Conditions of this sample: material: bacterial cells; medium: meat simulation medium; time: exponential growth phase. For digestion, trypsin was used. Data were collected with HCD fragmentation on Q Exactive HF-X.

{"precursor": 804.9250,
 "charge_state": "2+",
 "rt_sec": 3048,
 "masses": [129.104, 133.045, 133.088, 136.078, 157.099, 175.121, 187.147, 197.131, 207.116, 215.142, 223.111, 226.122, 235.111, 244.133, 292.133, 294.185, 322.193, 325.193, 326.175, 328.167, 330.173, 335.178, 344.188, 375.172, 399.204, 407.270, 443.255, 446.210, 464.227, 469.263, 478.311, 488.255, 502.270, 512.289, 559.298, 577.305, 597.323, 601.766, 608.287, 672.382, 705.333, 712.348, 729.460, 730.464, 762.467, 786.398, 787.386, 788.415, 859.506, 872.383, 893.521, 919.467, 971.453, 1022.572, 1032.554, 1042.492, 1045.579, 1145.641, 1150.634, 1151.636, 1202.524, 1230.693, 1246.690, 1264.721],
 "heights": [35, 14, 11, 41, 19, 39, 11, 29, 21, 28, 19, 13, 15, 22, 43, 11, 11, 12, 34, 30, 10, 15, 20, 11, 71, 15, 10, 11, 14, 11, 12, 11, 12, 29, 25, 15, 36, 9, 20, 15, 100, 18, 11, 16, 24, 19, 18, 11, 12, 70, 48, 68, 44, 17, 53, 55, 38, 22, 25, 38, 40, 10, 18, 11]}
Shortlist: {"AYGATLILTPGSEGMK": "secure, 98%"}
Modified residues: none; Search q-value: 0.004; Protein match: Cysteine synthase (cysK, A0AAW8R609)
Assignments:
* 335.178 = y3 +GMK
* 705.333 = y7
* 919.467 = y9 +LT
* 1032.554 = y10 +I
* 1246.690 = y12 +TL
* 235.111 = b2 +AY
* 292.133 = b3 +G
* 577.305 = b6 +ATL
* 1145.641 = b12
* 129.104 = y1-H2O
* 446.210 = b5-H2O
* 559.298 = b6-H2O
* 672.382 = b7-H2O
* 207.116 = a2
* 136.078 = imm Y